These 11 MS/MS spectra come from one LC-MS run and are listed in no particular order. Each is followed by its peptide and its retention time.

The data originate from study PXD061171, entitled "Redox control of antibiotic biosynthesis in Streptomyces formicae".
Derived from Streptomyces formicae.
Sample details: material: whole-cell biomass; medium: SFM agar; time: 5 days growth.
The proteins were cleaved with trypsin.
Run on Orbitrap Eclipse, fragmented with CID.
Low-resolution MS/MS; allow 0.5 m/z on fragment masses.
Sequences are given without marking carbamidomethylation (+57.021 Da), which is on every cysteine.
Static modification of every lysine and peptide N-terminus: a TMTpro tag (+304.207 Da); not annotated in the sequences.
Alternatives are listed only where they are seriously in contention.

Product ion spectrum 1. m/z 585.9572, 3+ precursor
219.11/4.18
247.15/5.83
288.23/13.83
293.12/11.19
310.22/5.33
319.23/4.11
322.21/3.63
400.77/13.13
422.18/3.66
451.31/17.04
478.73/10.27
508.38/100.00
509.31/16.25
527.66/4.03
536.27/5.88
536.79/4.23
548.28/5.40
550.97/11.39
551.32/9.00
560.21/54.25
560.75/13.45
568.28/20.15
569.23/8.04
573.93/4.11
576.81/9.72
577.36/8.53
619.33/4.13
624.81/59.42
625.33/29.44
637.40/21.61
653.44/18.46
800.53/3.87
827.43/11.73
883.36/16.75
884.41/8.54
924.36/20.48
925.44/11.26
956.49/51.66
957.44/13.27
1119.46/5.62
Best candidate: DDYEEYEGK
Estimated probability: 99%
Labelled peaks: 319.23 -> y3^2+ | 400.77 -> y4^2+ | 451.31 -> y1 | 478.73 -> b5^2+ | 508.38 -> y2 | 509.31 -> y2 13C | 551.32 -> b6-H2O^2+ | 560.21 -> b6^2+ | 619.33 -> y3-H2O | 624.81 -> b7^2+ | 637.40 -> y3 | 653.44 -> b8^2+ | 800.53 -> y4 | 827.43 -> b4 | 956.49 -> b5 | 957.44 -> b5 13C | 1119.46 -> b6
Elution time: 54.6 minutes

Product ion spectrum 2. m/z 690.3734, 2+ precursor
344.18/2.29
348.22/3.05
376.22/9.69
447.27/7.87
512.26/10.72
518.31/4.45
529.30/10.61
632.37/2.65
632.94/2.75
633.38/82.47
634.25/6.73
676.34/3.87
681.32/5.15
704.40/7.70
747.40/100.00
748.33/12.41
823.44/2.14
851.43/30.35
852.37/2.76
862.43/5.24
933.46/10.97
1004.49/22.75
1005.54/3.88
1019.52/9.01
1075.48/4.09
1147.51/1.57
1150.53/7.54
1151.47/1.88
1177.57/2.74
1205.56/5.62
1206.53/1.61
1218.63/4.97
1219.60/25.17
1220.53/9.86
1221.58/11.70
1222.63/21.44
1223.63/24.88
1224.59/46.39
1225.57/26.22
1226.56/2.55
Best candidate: AAADAFPAWR
Estimated probability: 99%
Labelled peaks: 344.18 -> y2-NH3 | 348.22 -> a1 | 376.22 -> b1 | 447.27 -> b2 | 512.26 -> y4-NH3 | 518.31 -> b3 | 529.30 -> y4 | 633.38 -> b4 | 634.25 -> b4 13C | 681.32 -> parent-H2O^2+ | 704.40 -> b5 | 747.40 -> y6 | 748.33 -> y6 13C | 823.44 -> a6 | 851.43 -> b6 | 852.37 -> b6 13C | 862.43 -> y7 | 933.46 -> y8 | 1004.49 -> y9 | 1005.54 -> y9 13C | 1019.52 -> b8 | 1177.57 -> a9 | 1205.56 -> b9 | 1206.53 -> b9 13C
Elution time: 72.7 minutes

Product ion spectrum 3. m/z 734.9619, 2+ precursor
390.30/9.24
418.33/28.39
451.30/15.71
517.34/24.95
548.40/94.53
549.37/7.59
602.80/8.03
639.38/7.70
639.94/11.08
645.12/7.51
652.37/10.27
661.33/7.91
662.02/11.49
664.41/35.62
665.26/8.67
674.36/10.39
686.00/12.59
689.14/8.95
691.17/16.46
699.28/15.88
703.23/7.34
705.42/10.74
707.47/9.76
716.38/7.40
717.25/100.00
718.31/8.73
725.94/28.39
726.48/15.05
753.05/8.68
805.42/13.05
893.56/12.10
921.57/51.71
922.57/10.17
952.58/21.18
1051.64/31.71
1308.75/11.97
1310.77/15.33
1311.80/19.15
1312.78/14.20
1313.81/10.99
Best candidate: IVFAWPK
Estimated probability: 99%
Labelled peaks: 390.30 -> a1 | 418.33 -> b1 | 451.30 -> y1 | 517.34 -> b2 | 548.40 -> y2 | 549.37 -> y2 13C | 664.41 -> b3 | 665.26 -> b3 13C | 707.47 -> a4 | 716.38 -> y3-H2O | 725.94 -> parent-H2O^2+ | 805.42 -> y4 | 893.56 -> a5 | 921.57 -> b5 | 922.57 -> b5 13C | 952.58 -> y5 | 1051.64 -> y6
Elution time: 94.3 minutes

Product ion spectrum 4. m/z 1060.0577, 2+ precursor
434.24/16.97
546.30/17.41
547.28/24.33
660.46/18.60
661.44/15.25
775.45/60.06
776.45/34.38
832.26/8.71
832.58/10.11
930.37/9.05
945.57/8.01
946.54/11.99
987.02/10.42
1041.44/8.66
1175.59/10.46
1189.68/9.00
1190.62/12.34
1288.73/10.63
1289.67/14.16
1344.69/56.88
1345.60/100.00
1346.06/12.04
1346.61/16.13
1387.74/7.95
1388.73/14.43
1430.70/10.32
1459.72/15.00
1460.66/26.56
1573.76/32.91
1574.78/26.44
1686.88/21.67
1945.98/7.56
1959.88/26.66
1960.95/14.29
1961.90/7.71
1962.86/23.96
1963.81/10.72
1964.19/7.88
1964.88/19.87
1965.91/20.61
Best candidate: ELLDGIDEVVADELER
Estimated probability: 99%
Labelled peaks: 434.24 -> b1 | 546.30 -> y4 | 547.28 -> b2 | 660.46 -> b3 | 775.45 -> b4 | 776.45 -> b4 13C | 832.58 -> b5 | 930.37 -> y8 | 945.57 -> b6 | 1041.44 -> y9-H2O | 1189.68 -> b8 | 1288.73 -> b9 | 1344.69 -> y12 | 1387.74 -> b10 | 1459.72 -> y13 | 1573.76 -> b12 | 1574.78 -> b12 13C
Elution time: 105.1 minutes

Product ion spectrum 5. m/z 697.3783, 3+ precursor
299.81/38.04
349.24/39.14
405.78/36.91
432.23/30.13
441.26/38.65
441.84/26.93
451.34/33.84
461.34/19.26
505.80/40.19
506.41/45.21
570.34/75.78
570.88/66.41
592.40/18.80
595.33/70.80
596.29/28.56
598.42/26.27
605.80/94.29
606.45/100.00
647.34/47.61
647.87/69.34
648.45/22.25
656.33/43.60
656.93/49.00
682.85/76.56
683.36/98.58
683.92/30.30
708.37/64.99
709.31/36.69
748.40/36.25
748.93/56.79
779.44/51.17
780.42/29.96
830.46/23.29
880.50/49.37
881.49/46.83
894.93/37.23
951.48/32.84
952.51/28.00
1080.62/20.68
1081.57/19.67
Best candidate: GVHVLAEEATALYEGAR
Estimated probability: 99%
Labelled peaks: 299.81 -> b3^2+ | 349.24 -> b4^2+ | 405.78 -> b5^2+ | 432.23 -> y4 | 461.34 -> b2 | 505.80 -> b7^2+ | 570.34 -> b8^2+ or a3 | 595.33 -> y5 | 596.29 -> y5 13C | 598.42 -> b3 | 656.33 -> b10^2+ | 708.37 -> y6 | 709.31 -> y6 13C | 748.93 -> b12^2+ | 779.44 -> y7 | 780.42 -> y7 13C | 880.50 -> y8 | 894.93 -> b14^2+ | 951.48 -> y9 | 1080.62 -> y10
Elution time: 83.9 minutes

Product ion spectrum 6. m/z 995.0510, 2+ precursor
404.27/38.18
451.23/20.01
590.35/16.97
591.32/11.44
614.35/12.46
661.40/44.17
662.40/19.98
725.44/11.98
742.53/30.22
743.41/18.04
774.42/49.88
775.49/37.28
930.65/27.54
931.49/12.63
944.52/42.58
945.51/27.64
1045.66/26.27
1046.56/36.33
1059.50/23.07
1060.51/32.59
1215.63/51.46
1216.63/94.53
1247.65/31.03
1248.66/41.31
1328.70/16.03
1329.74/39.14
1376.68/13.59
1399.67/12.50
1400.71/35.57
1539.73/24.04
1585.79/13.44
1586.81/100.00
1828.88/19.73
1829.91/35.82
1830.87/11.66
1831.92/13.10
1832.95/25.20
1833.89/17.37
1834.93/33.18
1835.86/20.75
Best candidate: VWAIGVDSDQYK
Estimated probability: 99%
Labelled peaks: 404.27 -> b1 | 451.23 -> y1 | 590.35 -> b2 | 614.35 -> y2 | 661.40 -> b3 | 662.40 -> b3 13C | 725.44 -> y3-NH3 | 742.53 -> y3 | 743.41 -> y3 13C | 774.42 -> b4 | 930.65 -> b6 | 931.49 -> b6 13C | 944.52 -> y5 | 945.51 -> y5 13C | 1045.66 -> b7 | 1059.50 -> y6 | 1215.63 -> y8 | 1247.65 -> b9 | 1328.70 -> y9 | 1399.67 -> y10 | 1585.79 -> y11
Elution time: 82.6 minutes

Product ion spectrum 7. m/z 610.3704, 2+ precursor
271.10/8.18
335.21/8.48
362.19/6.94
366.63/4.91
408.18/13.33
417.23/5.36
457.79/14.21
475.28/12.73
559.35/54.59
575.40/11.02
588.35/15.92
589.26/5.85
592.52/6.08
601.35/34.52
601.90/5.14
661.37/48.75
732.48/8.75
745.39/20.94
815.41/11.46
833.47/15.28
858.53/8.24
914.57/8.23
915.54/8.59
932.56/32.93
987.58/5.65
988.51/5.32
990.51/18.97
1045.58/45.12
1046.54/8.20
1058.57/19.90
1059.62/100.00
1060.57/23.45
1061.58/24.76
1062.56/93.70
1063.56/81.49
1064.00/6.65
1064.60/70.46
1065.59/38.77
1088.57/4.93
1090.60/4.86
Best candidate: GLGEATVIR
Estimated probability: 99%
Labelled peaks: 271.10 -> y2-NH3 or y5-H2O^2+ | 362.19 -> b1 | 475.28 -> b2 | 559.35 -> y5 | 601.35 -> parent-H2O^2+ | 661.37 -> b4 | 732.48 -> b5 | 745.39 -> y7 | 815.41 -> b6-H2O | 833.47 -> b6 | 858.53 -> y8 | 914.57 -> b7-H2O | 932.56 -> b7 | 1045.58 -> b8 | 1046.54 -> b8 13C
Elution time: 59.6 minutes

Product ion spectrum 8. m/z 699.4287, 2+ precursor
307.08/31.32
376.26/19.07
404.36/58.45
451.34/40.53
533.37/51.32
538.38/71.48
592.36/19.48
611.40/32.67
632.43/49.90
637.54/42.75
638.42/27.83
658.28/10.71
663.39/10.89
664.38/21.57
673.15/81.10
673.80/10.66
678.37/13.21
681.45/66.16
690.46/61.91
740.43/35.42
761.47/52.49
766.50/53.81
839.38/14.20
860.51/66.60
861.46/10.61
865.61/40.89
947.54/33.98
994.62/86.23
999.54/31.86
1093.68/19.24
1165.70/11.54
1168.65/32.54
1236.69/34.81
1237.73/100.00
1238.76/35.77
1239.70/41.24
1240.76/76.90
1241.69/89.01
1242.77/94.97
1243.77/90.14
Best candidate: VEVEVSK
Estimated probability: 99%
Labelled peaks: 376.26 -> a1 | 404.36 -> b1 | 451.34 -> y1 | 533.37 -> b2 | 538.38 -> y2 | 632.43 -> b3 | 637.54 -> y3 | 690.46 -> parent-H2O^2+ | 761.47 -> b4 | 766.50 -> y4 | 860.51 -> b5 | 861.46 -> b5 13C | 865.61 -> y5 | 947.54 -> b6 | 994.62 -> y6
Elution time: 60.8 minutes

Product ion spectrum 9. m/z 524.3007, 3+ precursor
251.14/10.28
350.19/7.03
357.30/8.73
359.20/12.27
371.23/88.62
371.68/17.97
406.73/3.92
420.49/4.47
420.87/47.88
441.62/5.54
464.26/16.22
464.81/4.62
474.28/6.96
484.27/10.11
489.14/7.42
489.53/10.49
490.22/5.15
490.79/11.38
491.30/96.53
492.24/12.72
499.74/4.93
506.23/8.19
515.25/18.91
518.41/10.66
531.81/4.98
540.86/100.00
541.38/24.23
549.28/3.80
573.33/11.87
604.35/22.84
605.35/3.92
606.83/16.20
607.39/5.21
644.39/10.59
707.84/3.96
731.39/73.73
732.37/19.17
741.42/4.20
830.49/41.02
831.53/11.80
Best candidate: ADLHVSAVDALR
Estimated probability: 99%
Labelled peaks: 357.30 -> y7-H2O^2+ | 359.20 -> y3 | 371.23 -> b4^2+ | 406.73 -> y8-H2O^2+ | 420.87 -> b5^2+ | 464.26 -> b6^2+ | 474.28 -> y4 | 484.27 -> y9^2+ | 490.79 -> b7-H2O^2+ | 491.30 -> b2 | 492.24 -> b2 13C | 499.74 -> b7^2+ | 518.41 -> parent-H2O^3+ | 531.81 -> y10-H2O^2+ | 540.86 -> y10^2+ | 549.28 -> b8^2+ | 573.33 -> y5 | 604.35 -> b3 | 605.35 -> b3 13C | 606.83 -> b9^2+ | 644.39 -> y6 | 731.39 -> y7 | 732.37 -> y7 13C | 741.42 -> b4 | 830.49 -> y8 | 831.53 -> y8 13C
Elution time: 64.3 minutes

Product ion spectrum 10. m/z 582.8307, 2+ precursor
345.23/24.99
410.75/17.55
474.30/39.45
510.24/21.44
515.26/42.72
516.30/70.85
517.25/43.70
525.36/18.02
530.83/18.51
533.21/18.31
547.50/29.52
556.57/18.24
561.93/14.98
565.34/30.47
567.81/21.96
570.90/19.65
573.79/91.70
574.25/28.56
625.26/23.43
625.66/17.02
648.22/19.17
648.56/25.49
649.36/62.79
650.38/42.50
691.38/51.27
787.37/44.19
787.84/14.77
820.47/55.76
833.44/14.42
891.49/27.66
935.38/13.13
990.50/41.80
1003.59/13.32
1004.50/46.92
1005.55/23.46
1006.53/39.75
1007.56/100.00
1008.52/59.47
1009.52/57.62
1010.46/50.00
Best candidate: SAVEEAVR
Estimated probability: 98%
Labelled peaks: 345.23 -> y3 | 474.30 -> y4 | 573.79 -> parent-H2O^2+ | 691.38 -> b4 | 820.47 -> b5 | 891.49 -> b6 | 990.50 -> b7
Elution time: 44.7 minutes

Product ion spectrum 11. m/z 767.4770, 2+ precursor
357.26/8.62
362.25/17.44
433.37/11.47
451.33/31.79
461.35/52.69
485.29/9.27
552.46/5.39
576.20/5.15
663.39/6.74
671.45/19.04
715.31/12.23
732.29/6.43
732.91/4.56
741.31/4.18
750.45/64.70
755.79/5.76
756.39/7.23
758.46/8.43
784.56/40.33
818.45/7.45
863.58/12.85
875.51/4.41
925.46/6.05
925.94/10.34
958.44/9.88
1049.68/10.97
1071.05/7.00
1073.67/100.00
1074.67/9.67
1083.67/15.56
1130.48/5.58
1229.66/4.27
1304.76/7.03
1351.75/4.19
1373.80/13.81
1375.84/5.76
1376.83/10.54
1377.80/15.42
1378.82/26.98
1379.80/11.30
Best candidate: GVPLLPSDK
Estimated probability: 99%
Labelled peaks: 362.25 -> b1 | 433.37 -> a2 or y1-H2O | 451.33 -> y1 | 461.35 -> b2 | 671.45 -> b4 | 732.29 -> y4-H2O | 750.45 -> y4 | 758.46 -> parent-H2O^2+ | 784.56 -> b5 | 863.58 -> y5 | 1073.67 -> y7 | 1074.67 -> y7 13C | 1083.67 -> b8
Elution time: 73.8 minutes